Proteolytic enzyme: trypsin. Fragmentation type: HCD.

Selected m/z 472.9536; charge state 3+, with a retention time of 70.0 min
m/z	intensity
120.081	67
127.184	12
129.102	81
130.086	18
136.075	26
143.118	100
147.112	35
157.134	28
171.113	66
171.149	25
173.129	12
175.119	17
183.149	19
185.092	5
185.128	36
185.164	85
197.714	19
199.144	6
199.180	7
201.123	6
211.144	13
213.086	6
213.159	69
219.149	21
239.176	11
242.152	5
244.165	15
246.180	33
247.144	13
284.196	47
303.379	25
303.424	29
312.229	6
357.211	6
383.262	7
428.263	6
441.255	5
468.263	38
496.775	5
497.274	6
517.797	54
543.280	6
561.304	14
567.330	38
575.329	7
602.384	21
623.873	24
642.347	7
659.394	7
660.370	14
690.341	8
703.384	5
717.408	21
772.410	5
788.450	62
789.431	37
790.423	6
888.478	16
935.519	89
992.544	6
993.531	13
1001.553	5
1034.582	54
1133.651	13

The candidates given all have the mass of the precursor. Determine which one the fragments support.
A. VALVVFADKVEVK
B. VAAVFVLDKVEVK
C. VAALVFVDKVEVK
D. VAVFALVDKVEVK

A = VALVVFADKVEVK.

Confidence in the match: near certain, 99%
What each peak is: imm. F (120.081); y1-H2O (129.102); y1-NH3 (130.086); a2 (143.118); y1 (147.112); internal-AL-CO (157.134); b2 (171.113); internal-VV-CO (171.149); internal-AL (185.128); internal-LV-CO (185.164); internal-VV (199.144); internal-LV (213.159); internal-VF-CO (219.149); y2 (246.180); internal-VF (247.144); b3 (284.196); internal-LVV (312.229); y3-H2O (357.211); b4 (383.262); y8(2+) (468.263); y9(2+) (517.797); y10(2+) (567.330); y5 (602.384); y11(2+) (623.873); y12(2+) (659.394); y6 (717.408); y7 (788.450); y8 (935.519); y9 (1034.582); y10 (1133.651)